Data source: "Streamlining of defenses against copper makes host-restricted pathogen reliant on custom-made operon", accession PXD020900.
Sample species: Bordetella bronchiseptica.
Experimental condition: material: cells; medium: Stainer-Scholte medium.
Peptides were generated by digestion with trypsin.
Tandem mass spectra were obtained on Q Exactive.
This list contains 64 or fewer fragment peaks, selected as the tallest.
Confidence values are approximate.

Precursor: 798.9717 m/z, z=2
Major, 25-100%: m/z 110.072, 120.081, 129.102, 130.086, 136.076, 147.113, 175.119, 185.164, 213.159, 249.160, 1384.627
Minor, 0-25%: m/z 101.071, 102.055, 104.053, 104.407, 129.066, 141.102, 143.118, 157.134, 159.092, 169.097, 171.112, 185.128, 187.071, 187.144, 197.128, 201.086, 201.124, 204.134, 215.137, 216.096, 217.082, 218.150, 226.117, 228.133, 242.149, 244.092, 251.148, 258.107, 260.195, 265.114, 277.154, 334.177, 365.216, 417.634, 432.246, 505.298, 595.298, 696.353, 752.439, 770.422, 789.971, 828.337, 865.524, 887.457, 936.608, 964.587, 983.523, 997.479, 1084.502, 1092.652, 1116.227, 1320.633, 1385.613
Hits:
1) GRGPVATILVQSGTLK - fairly high
Theoretical neutral mass: 1595.9359 Da
Share of listed intensity explained: 22%
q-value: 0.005
Organism: Bordetella bronchiseptica
Neutral mass: 1595.929 Da
Explained peaks:
147.113: y1
260.195: y2
505.298: y5
752.439: b8
865.524: b9
964.587: b10
1092.652: b11
129.102: y1-H2O
130.086: y1-NH3
789.971: p-H2O²⁺
101.071: immonium Q